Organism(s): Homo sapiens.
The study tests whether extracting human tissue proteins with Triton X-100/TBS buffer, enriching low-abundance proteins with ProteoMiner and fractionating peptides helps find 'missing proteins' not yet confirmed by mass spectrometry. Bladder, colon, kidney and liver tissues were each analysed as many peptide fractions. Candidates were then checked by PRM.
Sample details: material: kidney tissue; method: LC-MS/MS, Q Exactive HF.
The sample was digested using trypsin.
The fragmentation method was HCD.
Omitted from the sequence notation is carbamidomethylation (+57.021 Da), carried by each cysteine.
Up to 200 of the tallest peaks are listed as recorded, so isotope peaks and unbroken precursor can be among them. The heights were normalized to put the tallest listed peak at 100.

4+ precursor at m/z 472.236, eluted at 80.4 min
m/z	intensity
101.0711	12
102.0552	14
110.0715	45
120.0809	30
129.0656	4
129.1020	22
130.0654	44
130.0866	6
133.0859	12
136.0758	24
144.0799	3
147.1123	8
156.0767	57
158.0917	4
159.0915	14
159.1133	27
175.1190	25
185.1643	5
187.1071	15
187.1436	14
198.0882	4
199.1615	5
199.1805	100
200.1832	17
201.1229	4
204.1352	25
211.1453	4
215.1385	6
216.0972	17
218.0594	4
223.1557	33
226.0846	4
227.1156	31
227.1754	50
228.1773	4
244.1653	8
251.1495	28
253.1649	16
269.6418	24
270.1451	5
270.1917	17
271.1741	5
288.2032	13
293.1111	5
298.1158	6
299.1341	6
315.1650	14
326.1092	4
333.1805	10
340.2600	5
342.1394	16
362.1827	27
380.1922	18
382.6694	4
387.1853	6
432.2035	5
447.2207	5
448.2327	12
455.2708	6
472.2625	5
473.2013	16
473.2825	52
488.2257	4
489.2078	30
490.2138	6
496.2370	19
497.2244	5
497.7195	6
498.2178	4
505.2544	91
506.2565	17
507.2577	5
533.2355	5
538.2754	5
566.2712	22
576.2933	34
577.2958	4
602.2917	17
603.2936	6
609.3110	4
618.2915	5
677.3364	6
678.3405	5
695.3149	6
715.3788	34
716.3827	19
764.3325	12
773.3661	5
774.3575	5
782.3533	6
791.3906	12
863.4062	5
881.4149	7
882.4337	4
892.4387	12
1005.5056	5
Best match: HIEWESVLTNTAGCLR
Reliability: confident
Modified residues: only the fixed ones
Theoretical neutral mass: 1884.9152 Da
Intensity explained: 37%
Species: Homo sapiens
Measured neutral mass: 1884.915 Da
Explained peaks: 175.1190 -> y(1); 288.2032 -> y(2); 448.2327 -> y(3); 505.2544 -> y(4); 576.2933 -> y(5); 677.3364 -> y(6); 791.3906 -> y(7); 892.4387 -> y(8); 1005.5056 -> y(9); 251.1495 -> b(2); 380.1922 -> b(3); 566.2712 -> b(4); 695.3149 -> b(5); 782.3533 -> b(6); 881.4149 -> b(7); 158.0917 -> y(1)-NH3; 270.1917 -> y(2)-H2O; 271.1741 -> y(2)-NH3; 488.2257 -> y(4)-NH3; 773.3661 -> y(7)-H2O; 774.3575 -> y(7)-NH3; 387.1853 -> y(7)-H2O²⁺; 362.1827 -> b(3)-H2O; 764.3325 -> b(6)-H2O; 382.6694 -> b(6)-H2O²⁺; 863.4062 -> b(7)-H2O; 432.2035 -> b(7)-H2O²⁺; 223.1557 -> a(2); 538.2754 -> a(4); 102.0552 -> immonium E; 110.0715 -> immonium H; 159.0915 -> immonium W; 506.2565 -> y(4)+i; 507.2577 -> y(4)+2i; 577.2958 -> y(5)+i; 678.3405 -> y(6)+i